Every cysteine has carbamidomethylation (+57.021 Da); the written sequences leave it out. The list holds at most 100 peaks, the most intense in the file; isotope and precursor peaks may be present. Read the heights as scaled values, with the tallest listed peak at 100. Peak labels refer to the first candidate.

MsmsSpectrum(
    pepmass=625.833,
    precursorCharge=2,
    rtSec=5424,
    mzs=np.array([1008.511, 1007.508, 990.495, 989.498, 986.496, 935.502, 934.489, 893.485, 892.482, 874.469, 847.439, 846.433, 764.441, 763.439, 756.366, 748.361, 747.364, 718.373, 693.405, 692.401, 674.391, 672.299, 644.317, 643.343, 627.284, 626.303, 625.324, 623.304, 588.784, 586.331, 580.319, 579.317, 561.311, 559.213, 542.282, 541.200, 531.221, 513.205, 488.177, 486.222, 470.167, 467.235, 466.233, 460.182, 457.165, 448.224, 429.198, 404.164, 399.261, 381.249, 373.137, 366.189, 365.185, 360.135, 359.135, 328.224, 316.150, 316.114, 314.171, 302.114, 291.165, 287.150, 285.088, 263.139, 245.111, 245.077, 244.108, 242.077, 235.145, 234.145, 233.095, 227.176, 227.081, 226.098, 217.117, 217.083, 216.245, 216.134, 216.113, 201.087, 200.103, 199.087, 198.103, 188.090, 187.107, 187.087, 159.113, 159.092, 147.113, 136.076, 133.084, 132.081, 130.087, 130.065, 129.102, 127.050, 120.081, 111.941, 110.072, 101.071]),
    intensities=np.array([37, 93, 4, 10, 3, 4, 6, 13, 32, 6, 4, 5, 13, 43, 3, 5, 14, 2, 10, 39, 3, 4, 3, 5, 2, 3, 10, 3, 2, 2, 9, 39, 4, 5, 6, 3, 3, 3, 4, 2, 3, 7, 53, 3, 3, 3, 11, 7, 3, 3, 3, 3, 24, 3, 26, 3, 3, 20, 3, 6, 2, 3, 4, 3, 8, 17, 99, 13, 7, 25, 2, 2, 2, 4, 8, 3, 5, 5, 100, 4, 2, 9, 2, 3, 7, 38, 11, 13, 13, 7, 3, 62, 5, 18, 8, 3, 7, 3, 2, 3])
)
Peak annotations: 147.113: y1 | 328.224: b3 | 892.482: b7 | 1007.508: b8 | 129.102: y1-H2O | 130.087: y1-NH3 | 874.469: b7-H2O | 989.498: b8-H2O | 120.081: imm. F | 893.485: b7 iso1 | 990.495: b8-H2O iso1 | 1008.511: b8 iso1
Shortlist:
1. LTINRFM[Oxidation]DPK, probable, 90%
Mods: oxidation on M7; Monoisotopic mass: 1249.6489 Da; Explained intensity: 20%; Bond coverage: 4 of 9; Organism: Mus musculus

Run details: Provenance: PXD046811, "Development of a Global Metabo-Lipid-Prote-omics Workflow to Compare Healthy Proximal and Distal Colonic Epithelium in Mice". The sample is from Mus musculus. Sample conditions: genotype: wild type; health: healthy. Protease used: trypsin. Peptides were fragmented with HCD and the spectra were recorded on Q Exactive HF-X.